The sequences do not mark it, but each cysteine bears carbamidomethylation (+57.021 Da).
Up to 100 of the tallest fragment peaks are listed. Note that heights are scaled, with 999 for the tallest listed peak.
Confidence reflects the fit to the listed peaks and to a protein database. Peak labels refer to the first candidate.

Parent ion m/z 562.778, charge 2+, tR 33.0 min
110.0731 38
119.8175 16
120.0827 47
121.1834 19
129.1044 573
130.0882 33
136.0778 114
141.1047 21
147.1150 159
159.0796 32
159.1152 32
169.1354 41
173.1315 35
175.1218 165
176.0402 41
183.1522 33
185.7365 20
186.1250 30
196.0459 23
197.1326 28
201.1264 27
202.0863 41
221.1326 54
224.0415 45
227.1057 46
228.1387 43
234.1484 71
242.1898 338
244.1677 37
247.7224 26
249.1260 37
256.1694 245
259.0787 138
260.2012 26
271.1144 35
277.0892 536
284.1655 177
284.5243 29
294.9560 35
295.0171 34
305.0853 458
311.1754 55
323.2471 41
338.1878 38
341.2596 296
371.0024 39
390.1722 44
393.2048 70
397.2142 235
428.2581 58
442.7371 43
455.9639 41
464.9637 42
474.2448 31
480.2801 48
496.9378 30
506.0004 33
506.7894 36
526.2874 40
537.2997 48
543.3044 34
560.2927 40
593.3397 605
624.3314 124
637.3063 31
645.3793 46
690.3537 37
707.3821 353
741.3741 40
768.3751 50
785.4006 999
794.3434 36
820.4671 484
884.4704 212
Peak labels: 129.1044 is y1-H2O+ | 130.0882 is y1-NH3+ | 136.0778 is immonium Y | 147.1150 is y1+ | 234.1484 is y2+ | 311.1754 is int. NPV | 397.2142 is y3+ | 474.2448 is int. NPVY | 593.3397 is y5+ | 690.3537 is y6-NH3+ | 707.3821 is y6+ | 820.4671 is y7+
Proposed sequence: [Carbamyl]-TCINPVYSK [confident, 99%]
Chemical formula: C48H77N13O16S | Calculated monoisotopic mass: 1123.5332 Da | Protein match: Copine-4 (CPNE4, Q96A23) | Position in protein: 69-77 | Measured neutral mass: 1123.541 Da | Order not fixed by the main ion series: T1-C2, P5-V6

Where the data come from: Material from Homo sapiens was analysed. Enzyme used for proteolysis: trypsin. MS2 fragmentation method: HCD.